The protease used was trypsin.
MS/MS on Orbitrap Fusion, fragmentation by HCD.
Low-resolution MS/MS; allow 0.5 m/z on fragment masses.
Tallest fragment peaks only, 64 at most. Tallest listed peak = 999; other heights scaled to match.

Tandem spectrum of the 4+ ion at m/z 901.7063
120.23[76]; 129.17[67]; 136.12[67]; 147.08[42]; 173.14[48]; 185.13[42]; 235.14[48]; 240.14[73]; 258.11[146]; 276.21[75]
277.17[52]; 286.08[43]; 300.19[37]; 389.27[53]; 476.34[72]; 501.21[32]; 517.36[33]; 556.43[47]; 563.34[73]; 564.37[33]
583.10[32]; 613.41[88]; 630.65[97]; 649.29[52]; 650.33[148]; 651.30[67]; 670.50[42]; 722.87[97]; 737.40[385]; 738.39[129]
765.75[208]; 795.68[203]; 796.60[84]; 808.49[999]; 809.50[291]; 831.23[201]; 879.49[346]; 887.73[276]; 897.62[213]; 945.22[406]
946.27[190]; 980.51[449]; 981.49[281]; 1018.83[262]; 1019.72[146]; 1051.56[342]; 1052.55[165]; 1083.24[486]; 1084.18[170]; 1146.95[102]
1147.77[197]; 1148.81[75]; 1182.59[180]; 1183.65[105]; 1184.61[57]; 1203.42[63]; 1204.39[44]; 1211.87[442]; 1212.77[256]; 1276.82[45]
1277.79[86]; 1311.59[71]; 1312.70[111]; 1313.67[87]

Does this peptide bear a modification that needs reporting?
Nope.

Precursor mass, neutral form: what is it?
By the relation M = (m/z − 1.00728) × 4, M is 3602.796 Da.

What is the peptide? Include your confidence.
EIVRDIKEKLCYVALDFEQEMATAASSSSLEK
Estimated confidence: near certain, 99%

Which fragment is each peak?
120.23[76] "imm(F)"; 129.17[67] "y1-H2O"; 136.12[67] "imm(Y)"; 147.08[42] "y1"; 173.14[48] "?"; 185.13[42] "?"; 235.14[48] "?"; 240.14[73] "?"; 258.11[146] "y2-H2O"; 276.21[75] "y2"
277.17[52] "?"; 286.08[43] "?"; 300.19[37] "?"; 389.27[53] "y3"; 476.34[72] "y4"; 501.21[32] "?"; 517.36[33] "?"; 556.43[47] "b9(2+)"; 563.34[73] "y5"; 564.37[33] "y5 isotope"
583.10[32] "?"; 613.41[88] "b5"; 630.65[97] "b16(3+)"; 649.29[52] "?"; 650.33[148] "y6"; 651.30[67] "y6 isotope"; 670.50[42] "?"; 722.87[97] "?"; 737.40[385] "y7"; 738.39[129] "y7 isotope"
765.75[208] "?"; 795.68[203] "b13(2+)"; 796.60[84] "?"; 808.49[999] "y8"; 809.50[291] "y8 isotope"; 831.23[201] "b14(2+)"; 879.49[346] "y9"; 887.73[276] "b15(2+)"; 897.62[213] "precursor-H2O(4+)"; 945.22[406] "b16(2+)"
946.27[190] "?"; 980.51[449] "y10"; 981.49[281] "y10 isotope"; 1018.83[262] "b17(2+)"; 1019.72[146] "?"; 1051.56[342] "y11"; 1052.55[165] "y11 isotope"; 1083.24[486] "b18(2+)"; 1084.18[170] "?"; 1146.95[102] "b19(2+)"
1147.77[197] "?"; 1148.81[75] "?"; 1182.59[180] "y12"; 1183.65[105] "y12 isotope"; 1184.61[57] "?"; 1203.42[63] "?"; 1204.39[44] "?"; 1211.87[442] "b20(2+)"; 1212.77[256] "?"; 1276.82[45] "?"
1277.79[86] "?"; 1311.59[71] "y13"; 1312.70[111] "b22(2+)"; 1313.67[87] "?"

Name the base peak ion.
m/z 808.49 is y8: the last 8 residues (ASSSSLEK), charge 1+.